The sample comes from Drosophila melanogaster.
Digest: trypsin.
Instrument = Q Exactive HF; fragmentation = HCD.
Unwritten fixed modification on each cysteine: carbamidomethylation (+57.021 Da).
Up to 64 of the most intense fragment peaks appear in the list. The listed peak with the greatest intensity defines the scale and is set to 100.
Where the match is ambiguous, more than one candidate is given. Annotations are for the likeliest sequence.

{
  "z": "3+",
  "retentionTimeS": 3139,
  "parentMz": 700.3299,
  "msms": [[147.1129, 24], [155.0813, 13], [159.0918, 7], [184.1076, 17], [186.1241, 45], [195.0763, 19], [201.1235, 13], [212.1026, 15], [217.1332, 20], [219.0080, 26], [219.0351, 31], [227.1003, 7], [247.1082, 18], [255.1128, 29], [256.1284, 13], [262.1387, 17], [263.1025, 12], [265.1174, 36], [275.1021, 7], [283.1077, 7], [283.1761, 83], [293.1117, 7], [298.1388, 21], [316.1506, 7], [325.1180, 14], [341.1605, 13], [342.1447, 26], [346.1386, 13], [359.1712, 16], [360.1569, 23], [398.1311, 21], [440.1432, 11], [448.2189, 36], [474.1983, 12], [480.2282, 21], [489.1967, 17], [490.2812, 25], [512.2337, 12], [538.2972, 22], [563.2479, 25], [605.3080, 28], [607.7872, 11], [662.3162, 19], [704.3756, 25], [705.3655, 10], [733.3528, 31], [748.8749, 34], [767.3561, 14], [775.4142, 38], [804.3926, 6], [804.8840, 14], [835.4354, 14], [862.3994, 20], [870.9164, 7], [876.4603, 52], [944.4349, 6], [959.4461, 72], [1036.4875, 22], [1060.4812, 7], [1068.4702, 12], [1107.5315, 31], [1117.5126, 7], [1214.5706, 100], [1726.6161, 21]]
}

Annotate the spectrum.
y(1)+ +K 147.1129 | y(2)+ +D 262.1387 | y(3)+ +W 448.2189 | y(4)+ +D 563.2479 | y(5)+ +V 662.3162 | y(6)+ +A 733.3528 | y(7)+ +E 862.3994 | y(8)+ +P 959.4461 | y(8)++ 480.2282 | y(9)+ +T 1060.4812 | y(10)+ +G 1117.5126 | y(11)+ +P 1214.5706 | y(11)++ 607.7872 | y(14)++ +PGK 748.8749 | y(16)++ +DE 870.9164 | y(17)++ +F 944.4349 | b(2)+ +NP 212.1026 | b(3)+ +F 359.1712 | b(4)+ +D 474.1983 | y(15)-H2O++ 804.3926 | y(15)-NH3++ 804.8840 | b(2)-NH3+ 195.0763 | b(3)-H2O+ 341.1605 | b(3)-NH3+ 342.1447 | a(2)+ 184.1076 | PG internal 155.0813 | GK internal 186.1241 | EP internal 227.1003 | PGT internal 256.1284 | FD internal 263.1025 | PGK internal 283.1761 | PEA internal 298.1388 | PFD internal 360.1569 | PFDE internal 489.1967 | PEAVD internal 512.2337 | PGKPGT internal 538.2972 | W immonium 159.0918

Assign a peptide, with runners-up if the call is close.
NPFDEPGKPGTPEAVDWDK (confidence 99%)
Probably mixed in: EYACTAVDMIAR [z=2] - b(2)+ 293.1117 | y(4)+ 490.2812 | y(5)+ 605.3080 | y(6)+ 704.3756 | y(7)+ 775.4142 | y(8)+ 876.4603 | y(9)+ 1036.4875 | y(10)+ 1107.5315